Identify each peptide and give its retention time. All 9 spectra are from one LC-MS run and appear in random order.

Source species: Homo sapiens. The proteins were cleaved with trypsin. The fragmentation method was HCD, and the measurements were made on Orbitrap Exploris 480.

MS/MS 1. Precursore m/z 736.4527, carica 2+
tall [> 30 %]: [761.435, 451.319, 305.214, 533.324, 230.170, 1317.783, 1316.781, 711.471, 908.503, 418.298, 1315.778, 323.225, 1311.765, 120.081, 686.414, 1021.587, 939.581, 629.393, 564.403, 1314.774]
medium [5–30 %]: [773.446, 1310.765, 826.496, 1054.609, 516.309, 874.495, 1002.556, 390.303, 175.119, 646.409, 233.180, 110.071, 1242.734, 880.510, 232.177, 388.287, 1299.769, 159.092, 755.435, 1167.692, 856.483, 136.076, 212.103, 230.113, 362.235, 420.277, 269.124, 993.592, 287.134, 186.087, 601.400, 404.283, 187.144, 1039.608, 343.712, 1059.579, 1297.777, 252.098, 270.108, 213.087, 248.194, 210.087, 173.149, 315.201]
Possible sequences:
  [TMTpro]-LDLDFLK[TMTpro] [almost certain, 99%]
Fragment ions:
120.081,F immonium
305.214,whole tag
390.303,a1
418.298,b1
451.319,y1
533.324,b2
564.403,y2
646.409,b3
711.471,y3
761.435,b4
826.496,y4
880.510,a5
908.503,b5
939.581,y5
993.592,a6
1021.587,b6
1054.609,y6
Retention time: 99.5 min

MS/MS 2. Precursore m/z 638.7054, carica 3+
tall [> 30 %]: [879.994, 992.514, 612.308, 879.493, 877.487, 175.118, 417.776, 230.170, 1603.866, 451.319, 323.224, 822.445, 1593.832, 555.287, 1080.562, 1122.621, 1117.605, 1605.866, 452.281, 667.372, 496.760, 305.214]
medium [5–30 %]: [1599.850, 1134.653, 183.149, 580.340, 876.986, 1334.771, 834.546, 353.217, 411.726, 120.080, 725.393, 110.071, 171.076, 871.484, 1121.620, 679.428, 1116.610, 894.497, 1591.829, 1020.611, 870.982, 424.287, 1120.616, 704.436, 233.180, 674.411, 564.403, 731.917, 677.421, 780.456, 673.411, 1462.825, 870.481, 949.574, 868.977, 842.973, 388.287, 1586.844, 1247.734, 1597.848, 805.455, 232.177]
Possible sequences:
  [TMTpro]-FQSLNADINK[TMTpro]R [almost certain, 99%]
Fragment ions:
120.080,F immonium
175.118,y1
305.214,whole tag
417.776,y4++
424.287,a1
452.281,b1
580.340,b2
667.372,b3
704.436,y3-NH3
731.917,y10++
780.456,b4
834.546,y4
894.497,b5
949.574,y5
1020.611,y6
1080.562,b7
1134.653,y7
1247.734,y8
1334.771,y9
1462.825,y10
Retention time: 63.5 min

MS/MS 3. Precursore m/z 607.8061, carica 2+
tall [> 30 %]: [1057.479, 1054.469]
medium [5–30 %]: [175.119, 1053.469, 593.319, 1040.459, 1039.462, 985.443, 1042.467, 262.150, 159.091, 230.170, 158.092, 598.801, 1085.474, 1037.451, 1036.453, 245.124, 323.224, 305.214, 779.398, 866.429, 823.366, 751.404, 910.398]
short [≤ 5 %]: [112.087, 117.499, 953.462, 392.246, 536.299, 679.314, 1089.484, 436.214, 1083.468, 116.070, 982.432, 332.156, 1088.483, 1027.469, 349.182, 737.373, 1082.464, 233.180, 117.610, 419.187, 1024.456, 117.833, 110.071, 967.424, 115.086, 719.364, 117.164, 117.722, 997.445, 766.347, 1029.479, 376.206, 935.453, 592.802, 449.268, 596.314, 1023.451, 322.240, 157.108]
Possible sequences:
  [TMTpro]-SGSGWSSSR [almost certain, 99%]
Fragment ions:
112.087,R-NH3 immonium
157.108,y1-H2O
158.092,y1-NH3
159.091,W immonium
175.119,y1
245.124,y2-NH3
262.150,y2
305.214,whole tag
332.156,y3-NH3
349.182,y3
392.246,b1
419.187,y4-NH3
436.214,y4
449.268,b2
536.299,b3
593.319,b4
598.801,parent-H2O++
679.314,y6
751.404,a5
766.347,y7
779.398,b5
823.366,y8
866.429,b6
935.453,b7-H2O
953.462,b7
Retention time: 26.7 min

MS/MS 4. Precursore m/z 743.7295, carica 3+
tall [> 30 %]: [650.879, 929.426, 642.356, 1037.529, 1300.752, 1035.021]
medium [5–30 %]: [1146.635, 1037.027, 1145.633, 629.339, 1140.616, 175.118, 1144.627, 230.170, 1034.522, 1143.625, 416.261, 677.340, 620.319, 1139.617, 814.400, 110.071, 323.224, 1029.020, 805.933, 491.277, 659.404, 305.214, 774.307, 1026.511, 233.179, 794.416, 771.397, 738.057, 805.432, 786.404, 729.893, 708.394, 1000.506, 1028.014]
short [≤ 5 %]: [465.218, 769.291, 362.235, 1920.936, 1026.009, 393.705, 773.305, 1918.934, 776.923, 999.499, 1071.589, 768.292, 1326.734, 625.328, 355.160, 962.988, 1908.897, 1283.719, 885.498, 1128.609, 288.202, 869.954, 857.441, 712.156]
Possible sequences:
  [TMTpro]-GEEGHDPK[TMTpro]EPEQLR [almost certain, 99%]
Fragment ions:
110.071,H immonium
175.118,y1
288.202,y2
305.214,whole tag
355.160,PEQ internal
362.235,b1
416.261,y3
465.218,b6++
491.277,b2
620.319,b3
625.328,y5-NH3
642.356,y5
650.879,y8++
659.404,PK[TMTpro]E internal
677.340,b4
708.394,y9++
729.893,b8++
738.057,parent-NH3+++
771.397,y6
776.923,y10++
786.404,a5
794.416,b9++
805.432,y11++
805.933,y11++ isotope
814.400,b5
869.954,y12++
885.498,PK[TMTpro]EPE internal
929.426,b6
1283.719,y8-NH3
1300.752,y8
Retention time: 31.9 min

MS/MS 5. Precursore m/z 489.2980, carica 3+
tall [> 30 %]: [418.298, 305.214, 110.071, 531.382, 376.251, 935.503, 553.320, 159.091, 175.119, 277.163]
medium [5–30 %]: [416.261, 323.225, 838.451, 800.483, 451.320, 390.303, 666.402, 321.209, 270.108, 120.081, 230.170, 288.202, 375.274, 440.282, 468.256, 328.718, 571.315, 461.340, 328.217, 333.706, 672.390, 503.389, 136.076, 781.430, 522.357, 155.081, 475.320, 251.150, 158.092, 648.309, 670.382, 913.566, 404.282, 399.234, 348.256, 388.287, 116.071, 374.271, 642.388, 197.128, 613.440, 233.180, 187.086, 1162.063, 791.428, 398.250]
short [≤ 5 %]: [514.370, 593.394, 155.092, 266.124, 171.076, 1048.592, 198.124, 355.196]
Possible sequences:
  [TMTpro]-LLPGDIHQIR [almost certain, 99%]
Fragment ions:
110.071,H immonium
155.081,PG internal
158.092,y1-NH3
175.119,y1
251.150,IH internal
266.124,HQ internal
270.108,PGD internal
277.163,y4++
288.202,y2
305.214,whole tag
333.706,y5++
390.303,a1
398.250,y3-H2O
399.234,y3-NH3
416.261,y3
418.298,b1
468.256,y8++
503.389,a2
531.382,b2
553.320,y4
648.309,PGDIHQ internal
666.402,y5
781.430,y6
800.483,b5
838.451,y7
913.566,b6
935.503,y8
1048.592,y9
Retention time: 64.8 min

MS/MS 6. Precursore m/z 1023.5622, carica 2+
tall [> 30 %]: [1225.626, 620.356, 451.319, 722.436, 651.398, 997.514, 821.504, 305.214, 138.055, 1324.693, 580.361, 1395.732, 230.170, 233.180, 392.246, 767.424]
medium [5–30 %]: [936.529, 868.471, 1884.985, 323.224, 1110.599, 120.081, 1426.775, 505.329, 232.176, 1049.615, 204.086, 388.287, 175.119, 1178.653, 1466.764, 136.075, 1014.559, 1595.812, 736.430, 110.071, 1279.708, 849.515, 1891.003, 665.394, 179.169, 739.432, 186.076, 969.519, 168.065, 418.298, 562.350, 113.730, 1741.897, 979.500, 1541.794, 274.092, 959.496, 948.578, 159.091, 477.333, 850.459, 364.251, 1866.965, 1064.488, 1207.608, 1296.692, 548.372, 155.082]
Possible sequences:
  [TMTpro]-SLDFTELDVAAEK[TMTpro] [almost certain, 99%]
Fragment ions:
120.081,F immonium
305.214,whole tag
364.251,a1
392.246,b1
451.319,y1
477.333,a2
505.329,b2
562.350,y2-H2O
580.361,y2
620.356,b3
651.398,y3
722.436,y4
739.432,a4
767.424,b4
821.504,y5
850.459,b5-H2O
868.471,b5
936.529,y6
969.519,a6
979.500,b6-H2O
997.514,b6
1014.559,parent-H2O++
1049.615,y7
1110.599,b7
1178.653,y8
1207.608,b8-H2O
1225.626,b8
1279.708,y9
1296.692,a9
1324.693,b9
1395.732,b10
1426.775,y10
1466.764,b11
1541.794,y11
1595.812,b12
Retention time: 94.3 min

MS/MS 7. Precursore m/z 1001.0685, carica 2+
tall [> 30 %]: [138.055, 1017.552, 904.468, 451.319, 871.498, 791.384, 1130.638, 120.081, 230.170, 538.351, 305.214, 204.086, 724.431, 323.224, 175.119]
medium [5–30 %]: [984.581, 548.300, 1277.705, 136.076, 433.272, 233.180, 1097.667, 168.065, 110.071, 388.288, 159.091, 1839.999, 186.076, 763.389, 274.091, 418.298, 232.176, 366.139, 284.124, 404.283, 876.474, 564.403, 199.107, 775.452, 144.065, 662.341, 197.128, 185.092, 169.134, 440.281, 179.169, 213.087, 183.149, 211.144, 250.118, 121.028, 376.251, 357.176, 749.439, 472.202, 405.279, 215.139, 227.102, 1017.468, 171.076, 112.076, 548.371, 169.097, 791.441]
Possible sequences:
  [TMTpro]-QDNEILIFWSK[TMTpro] [almost certain, 99%]
Fragment ions:
120.081,F immonium
159.091,W immonium
305.214,whole tag
357.176,NEI internal
405.279,a1
433.272,b1
451.319,y1
472.202,DNEI internal
538.351,y2
548.300,b2
662.341,b3
724.431,y3
763.389,a4
791.384,b4
871.498,y4
876.474,a5
904.468,b5
984.581,y5
1017.552,b6
1097.667,y6
1130.638,b7
1277.705,b8
Retention time: 100.9 min

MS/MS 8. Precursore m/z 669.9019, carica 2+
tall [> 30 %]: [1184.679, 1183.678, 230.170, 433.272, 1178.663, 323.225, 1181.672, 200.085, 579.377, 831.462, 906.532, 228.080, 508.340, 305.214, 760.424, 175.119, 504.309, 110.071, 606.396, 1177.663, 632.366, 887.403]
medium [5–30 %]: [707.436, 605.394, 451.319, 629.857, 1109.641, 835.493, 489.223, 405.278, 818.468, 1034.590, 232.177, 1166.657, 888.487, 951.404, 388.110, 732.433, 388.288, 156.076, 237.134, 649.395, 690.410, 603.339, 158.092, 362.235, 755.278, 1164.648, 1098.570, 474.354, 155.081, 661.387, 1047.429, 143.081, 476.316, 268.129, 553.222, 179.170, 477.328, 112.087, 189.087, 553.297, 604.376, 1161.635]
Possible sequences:
  [TMTpro]-QAQQAGK[TMTpro] [almost certain, 99%]
Fragment ions:
305.214,whole tag
405.278,a1
433.272,b1
451.319,y1
476.316,a2
504.309,b2
508.340,y2
579.377,y3
604.376,a3
632.366,b3
661.387,parent-NH3++
690.410,y4-NH3
707.436,y4
732.433,a4
760.424,b4
818.468,y5-NH3
831.462,b5
835.493,y5
888.487,b6
906.532,y6
Retention time: 25.4 min

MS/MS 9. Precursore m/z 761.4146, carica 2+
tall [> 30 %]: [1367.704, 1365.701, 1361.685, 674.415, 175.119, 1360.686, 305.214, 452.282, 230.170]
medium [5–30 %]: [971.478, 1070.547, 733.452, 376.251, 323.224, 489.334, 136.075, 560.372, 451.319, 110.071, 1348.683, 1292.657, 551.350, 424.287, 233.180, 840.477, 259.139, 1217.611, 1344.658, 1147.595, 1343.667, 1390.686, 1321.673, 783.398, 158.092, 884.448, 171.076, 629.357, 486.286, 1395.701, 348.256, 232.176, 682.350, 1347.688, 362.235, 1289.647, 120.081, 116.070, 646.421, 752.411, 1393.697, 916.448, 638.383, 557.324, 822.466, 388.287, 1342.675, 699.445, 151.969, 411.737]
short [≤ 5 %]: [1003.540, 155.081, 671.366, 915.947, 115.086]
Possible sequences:
  [TMTpro]-FVSTTYSGVTR [almost certain, 99%]
Fragment ions:
120.081,F immonium
136.075,Y immonium
158.092,y1-NH3
175.119,y1
259.139,y2-NH3
305.214,whole tag
424.287,a1
452.282,b1
551.350,b2
638.383,b3
682.350,y6
752.411,parent-H2O++
783.398,y7
822.466,b5-H2O
840.477,b5
884.448,y8
971.478,y9
1003.540,b6
1070.547,y10
1147.595,b8
Retention time: 62.4 min